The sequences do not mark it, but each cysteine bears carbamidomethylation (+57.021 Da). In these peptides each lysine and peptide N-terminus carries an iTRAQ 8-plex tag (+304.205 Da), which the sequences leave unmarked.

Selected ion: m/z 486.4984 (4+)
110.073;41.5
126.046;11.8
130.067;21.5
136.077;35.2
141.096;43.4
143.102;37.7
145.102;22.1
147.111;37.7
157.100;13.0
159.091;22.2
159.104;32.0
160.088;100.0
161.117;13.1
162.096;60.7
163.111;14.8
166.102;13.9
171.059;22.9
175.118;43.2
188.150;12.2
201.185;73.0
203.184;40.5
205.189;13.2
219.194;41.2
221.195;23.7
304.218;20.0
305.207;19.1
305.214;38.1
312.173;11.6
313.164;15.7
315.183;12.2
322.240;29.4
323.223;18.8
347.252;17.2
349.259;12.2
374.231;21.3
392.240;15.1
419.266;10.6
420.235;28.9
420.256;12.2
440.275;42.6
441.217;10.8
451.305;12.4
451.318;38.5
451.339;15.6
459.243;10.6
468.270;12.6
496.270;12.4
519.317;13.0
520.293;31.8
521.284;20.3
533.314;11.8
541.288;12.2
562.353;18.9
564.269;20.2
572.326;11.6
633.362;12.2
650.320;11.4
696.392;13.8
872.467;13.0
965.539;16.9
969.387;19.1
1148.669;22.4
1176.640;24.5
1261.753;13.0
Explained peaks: y1 175.12 | y2 312.17 | y3 459.24 | b1 392.24 | b2 521.28 | b3 650.32 | immonium H 110.07
Call: SEEEAQAALNHFHR (prob. 90%)
Modifications: only the fixed ones
Chemical formula: C76[13C]7H127N26[15N]O27
Precursor error: +2.3 ppm
Explained intensity: 10%
Taxon: Mus musculus
Neutral mass: 1941.964 Da

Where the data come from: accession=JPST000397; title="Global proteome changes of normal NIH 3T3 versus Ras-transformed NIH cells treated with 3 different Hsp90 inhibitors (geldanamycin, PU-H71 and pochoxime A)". Biological source: Mus musculus. The sample: material: cultured fibroblast cells; time: 24 h treatment; medium: DMEM with 10% fetal bovine serum; mixed in run: normal NIH-3T3 and Ras-transformed NIH-3T3 cells treated with vehicle (DMSO), geldanamycin, PU-H71 or pochoxime A. Digest: trypsin. What were the spectra measured on? TripleTOF 5600.